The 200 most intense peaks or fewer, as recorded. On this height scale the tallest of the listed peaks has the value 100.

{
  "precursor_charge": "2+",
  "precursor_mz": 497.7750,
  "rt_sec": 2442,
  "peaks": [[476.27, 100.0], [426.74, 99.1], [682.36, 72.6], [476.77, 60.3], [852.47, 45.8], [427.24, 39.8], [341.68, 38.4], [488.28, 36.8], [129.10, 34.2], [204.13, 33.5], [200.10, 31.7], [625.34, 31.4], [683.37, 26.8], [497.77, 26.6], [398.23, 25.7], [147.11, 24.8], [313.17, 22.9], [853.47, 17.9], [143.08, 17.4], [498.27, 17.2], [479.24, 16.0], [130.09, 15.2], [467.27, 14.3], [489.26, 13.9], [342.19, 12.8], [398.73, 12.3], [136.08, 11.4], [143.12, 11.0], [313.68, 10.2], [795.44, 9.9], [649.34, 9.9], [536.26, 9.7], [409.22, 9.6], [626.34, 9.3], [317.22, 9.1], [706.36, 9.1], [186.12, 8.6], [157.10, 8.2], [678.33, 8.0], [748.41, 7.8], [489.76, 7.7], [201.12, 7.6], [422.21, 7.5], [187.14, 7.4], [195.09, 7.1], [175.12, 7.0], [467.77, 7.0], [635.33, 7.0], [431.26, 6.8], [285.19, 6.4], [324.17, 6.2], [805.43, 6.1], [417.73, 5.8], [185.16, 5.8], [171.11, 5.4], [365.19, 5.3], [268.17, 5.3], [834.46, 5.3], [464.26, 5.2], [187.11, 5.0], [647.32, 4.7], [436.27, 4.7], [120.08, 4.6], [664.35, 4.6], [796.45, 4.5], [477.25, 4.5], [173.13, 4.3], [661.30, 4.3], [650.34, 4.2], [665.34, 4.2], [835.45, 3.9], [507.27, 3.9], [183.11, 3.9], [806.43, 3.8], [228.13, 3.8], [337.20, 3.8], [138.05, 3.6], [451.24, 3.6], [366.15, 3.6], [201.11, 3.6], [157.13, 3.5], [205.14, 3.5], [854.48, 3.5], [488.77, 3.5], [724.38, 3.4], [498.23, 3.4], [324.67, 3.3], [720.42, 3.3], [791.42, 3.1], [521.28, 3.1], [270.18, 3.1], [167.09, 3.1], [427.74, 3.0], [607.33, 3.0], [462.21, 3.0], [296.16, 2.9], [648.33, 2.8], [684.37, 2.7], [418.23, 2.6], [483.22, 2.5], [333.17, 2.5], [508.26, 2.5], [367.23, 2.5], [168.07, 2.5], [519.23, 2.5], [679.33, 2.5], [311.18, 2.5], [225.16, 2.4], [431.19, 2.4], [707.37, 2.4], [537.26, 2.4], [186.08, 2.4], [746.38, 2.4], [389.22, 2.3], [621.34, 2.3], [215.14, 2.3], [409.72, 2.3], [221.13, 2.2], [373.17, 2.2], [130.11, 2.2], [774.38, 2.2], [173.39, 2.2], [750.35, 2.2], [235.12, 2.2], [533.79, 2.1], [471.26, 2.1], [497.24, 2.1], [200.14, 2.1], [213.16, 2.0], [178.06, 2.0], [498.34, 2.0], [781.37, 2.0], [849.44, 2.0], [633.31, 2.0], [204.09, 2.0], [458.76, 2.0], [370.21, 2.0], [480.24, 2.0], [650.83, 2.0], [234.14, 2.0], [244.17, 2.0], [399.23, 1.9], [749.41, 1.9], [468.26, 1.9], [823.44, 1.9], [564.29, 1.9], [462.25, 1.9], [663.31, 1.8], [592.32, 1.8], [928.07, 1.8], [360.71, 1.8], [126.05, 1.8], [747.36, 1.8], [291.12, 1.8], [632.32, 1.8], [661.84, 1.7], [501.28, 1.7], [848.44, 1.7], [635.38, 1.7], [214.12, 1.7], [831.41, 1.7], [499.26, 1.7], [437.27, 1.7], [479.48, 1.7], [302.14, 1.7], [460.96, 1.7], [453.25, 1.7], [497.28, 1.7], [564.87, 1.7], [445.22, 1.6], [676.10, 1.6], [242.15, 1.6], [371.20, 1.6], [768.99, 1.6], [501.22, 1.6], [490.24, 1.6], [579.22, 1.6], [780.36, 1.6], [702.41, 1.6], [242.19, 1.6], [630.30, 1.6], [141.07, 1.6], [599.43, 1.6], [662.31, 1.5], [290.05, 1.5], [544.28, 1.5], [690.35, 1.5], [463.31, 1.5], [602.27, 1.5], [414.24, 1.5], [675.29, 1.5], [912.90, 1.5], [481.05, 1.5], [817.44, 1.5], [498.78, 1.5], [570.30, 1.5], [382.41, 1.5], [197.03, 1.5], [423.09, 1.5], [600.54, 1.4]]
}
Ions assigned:
129.10,y1-H2O
130.09,y1-NH3
130.11,y1-H2O isotope
143.08,b1
143.12,internal GL-CO
147.11,y1
167.09,internal GH-CO
171.11,internal GL
186.12,y2-H2O
187.11,y2-NH3
195.09,internal GH
200.10,b2
200.14,internal NL-CO
201.11,b2 isotope
204.13,y2
205.14,y2 isotope
228.13,internal NL
285.19,a3
313.17,y6++
313.68,y6++ isotope
317.22,y3
333.17,y7-NH3++
341.68,y7++
342.19,y7++ isotope
365.19,internal GLGH
366.15,internal GHGN
370.21,b4
398.23,y8++
398.73,y8++ isotope
399.23,y8++ 2nd isotope
414.24,y4-NH3
418.23,y9-NH3++
422.21,internal HGNL
426.74,y9++
427.24,y9++ isotope
427.74,y9++ 2nd isotope
431.26,y4
471.26,y5-NH3
488.28,y5
488.77,parent-H2O++
497.77,parent++
498.27,parent++ isotope
498.78,parent++ 2nd isotope
507.27,b5
508.26,b5 isotope
564.29,b6
625.34,y6
626.34,y6 isotope
661.30,b7-NH3
662.31,b7-NH3 isotope
665.34,y7-NH3
678.33,b7
679.33,b7 isotope
682.36,y7
683.37,y7 isotope
684.37,y7 2nd isotope
774.38,b8-NH3
791.42,b8
795.44,y8
796.45,y8 isotope
831.41,b9-NH3
835.45,y9-NH3
848.44,b9
852.47,y9
853.47,y9 isotope
854.48,y9 2nd isotope
Candidates:
* (+43.01)-VGLGHGNLGK (prob. 0.90)
Modified residues: carbamylation on the N-terminus
Monoisotopic mass: 993.5356 Da
Share of listed intensity explained: 59%
Bonds covered: 9 of 9
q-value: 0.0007
Residues whose order the peaks leave open: none

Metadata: Experimental condition: organism: human gut microbiota; material: fecal microbes (stool). The protease here was trypsin. Acquisition details: instrument Orbitrap Fusion, fragmentation HCD.